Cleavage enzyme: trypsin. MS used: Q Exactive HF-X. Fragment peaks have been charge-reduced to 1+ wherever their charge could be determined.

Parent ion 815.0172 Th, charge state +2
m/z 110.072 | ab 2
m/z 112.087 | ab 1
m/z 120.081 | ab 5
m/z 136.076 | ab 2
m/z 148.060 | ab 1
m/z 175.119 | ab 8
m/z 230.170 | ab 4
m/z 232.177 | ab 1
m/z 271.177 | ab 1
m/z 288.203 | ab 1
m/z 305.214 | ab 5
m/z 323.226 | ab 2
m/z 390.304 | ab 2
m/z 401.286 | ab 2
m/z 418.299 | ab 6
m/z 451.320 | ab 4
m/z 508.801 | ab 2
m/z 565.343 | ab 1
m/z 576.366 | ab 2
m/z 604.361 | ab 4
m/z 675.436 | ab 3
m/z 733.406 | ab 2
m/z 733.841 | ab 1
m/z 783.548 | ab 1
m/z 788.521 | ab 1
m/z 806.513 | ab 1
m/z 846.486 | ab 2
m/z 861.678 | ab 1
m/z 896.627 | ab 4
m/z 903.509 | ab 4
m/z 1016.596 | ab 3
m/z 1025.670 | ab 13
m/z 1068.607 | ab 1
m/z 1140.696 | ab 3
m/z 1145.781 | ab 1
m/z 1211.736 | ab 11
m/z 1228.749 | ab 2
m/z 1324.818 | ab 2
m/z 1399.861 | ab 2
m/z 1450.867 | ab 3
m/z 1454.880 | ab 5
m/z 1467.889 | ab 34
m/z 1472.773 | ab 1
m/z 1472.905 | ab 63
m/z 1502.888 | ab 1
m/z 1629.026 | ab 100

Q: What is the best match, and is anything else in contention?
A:
- (tmtpro)-LADEIGLLVILR - secure

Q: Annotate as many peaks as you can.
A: y1 175.12 | y2 288.20 | y3 401.29 | y7 783.55 | y8 896.63 | y9 1025.67 | y10 1140.70 | y11 1211.74 | b1 418.30 | b3 604.36 | b4 733.41 | b5 846.49 | b6 903.51 | b7 1016.60 | b9 1228.75 | y2-NH3 271.18 | a1 390.30 | a3 576.37 | p 1629.03 | imm R-NH3 112.09 | tag ion 305.21

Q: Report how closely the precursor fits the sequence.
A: The calculated m/z is 815.0171, so the error is +0.1 ppm.

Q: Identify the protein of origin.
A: Beta-galactosidase (GLB1, A0A9F2PMS4), residues 102 to 113.